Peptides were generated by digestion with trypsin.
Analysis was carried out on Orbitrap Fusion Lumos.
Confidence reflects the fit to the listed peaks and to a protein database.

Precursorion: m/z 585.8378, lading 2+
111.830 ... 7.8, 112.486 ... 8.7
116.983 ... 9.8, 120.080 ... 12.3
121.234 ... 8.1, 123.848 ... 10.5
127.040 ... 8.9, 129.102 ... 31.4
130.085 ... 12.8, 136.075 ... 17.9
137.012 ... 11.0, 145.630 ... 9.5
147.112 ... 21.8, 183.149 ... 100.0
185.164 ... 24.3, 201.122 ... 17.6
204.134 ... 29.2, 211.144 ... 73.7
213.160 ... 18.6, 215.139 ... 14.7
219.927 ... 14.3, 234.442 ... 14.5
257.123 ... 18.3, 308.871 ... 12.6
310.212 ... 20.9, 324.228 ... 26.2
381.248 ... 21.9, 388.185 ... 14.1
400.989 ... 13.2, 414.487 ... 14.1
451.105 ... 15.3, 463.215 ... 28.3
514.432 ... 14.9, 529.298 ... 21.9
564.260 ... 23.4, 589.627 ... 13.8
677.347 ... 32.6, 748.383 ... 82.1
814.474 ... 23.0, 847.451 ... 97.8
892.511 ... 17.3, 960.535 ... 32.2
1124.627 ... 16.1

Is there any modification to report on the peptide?
Yes, the following: deamidation on N10.

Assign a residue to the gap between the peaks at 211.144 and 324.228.
The match is leucine or isoleucine (L/I): gap 113.084, residue mass 113.084.

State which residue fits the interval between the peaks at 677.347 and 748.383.
The gap amounts to 71.036; the matching residue is alanine (A) at residue mass 71.037.

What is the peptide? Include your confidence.
LPIVALTGSN(+0.98)GK
Probability correct: 95%
Could also be: -

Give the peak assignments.
129.102 -> y1-H2O, 130.085 -> y1-NH3, 147.112 -> y1, 183.149 -> a2, 185.164 -> int IV-CO, 204.134 -> y2, 211.144 -> b2, 213.160 -> int IV, 215.139 -> int LT, 310.212 -> int PIV, 324.228 -> b3, 381.248 -> int PIVA, 388.185 -> y4-H2O, 463.215 -> y5, 529.298 -> y11++, 564.260 -> y6, 677.347 -> y7, 748.383 -> y8, 847.451 -> y9, 960.535 -> y10

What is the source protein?
UDP-N-acetylmuramoyl-tripeptide--D-alanyl-D-alanine ligase (murF, A5FJN0), residues 90 to 101.

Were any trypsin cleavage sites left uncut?
Zero missed sites.

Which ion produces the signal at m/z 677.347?
m/z 677.347 is assigned as y7, that is, the last 7 residues (LTGSNGK), charge 1+.

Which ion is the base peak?
That's a2 at m/z 183.149, in other words the first 2 residues (LP), charge 1+, minus CO.